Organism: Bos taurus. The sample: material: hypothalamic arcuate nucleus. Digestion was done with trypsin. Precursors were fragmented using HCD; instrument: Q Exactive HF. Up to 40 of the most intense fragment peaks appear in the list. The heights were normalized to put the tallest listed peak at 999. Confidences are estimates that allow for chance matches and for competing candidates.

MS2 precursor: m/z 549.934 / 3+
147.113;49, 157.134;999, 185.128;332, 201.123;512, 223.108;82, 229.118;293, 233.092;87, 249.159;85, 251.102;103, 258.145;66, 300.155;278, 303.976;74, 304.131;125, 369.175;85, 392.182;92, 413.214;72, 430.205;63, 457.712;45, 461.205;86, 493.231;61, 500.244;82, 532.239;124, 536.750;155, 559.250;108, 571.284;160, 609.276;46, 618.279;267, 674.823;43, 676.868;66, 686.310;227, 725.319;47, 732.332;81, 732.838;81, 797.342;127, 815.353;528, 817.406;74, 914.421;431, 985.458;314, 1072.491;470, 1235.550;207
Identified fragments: 147.113 -> y_1, 413.214 -> y_3, 500.244 -> y_4, 571.284 -> y_5, 686.310 -> y_6, 815.353 -> y_7, 914.421 -> y_8, 457.712 -> y_8^2, 985.458 -> y_9, 493.231 -> y_9^2, 1072.491 -> y_10, 536.750 -> y_10^2, 1235.550 -> y_11, 618.279 -> y_11^2, 674.823 -> y_12^2, 732.332 -> y_13^2, 185.128 -> b_2, 300.155 -> b_3, 258.145 -> y_2-18, 797.342 -> y_7-18, 609.276 -> y_11-18^2, 157.134 -> a_2, 201.123 -> int LD-28, 223.108 -> int YS-28, 229.118 -> int LD, 233.092 -> int YS-18, 251.102 -> int YS, 392.182 -> int DIY, 732.838 -> y_13^2 M+1
Proposed peptide: ALDIYSAVEDASHEK
Probability correct: 0.99
Alternative assignments: none
Share of listed intensity explained: 87%
Protein: Cocaine- and amphetamine-regulated transcript protein (CARTPT, Q68RJ9)
Residues whose order the peaks leave open: A1-L2, H13-E14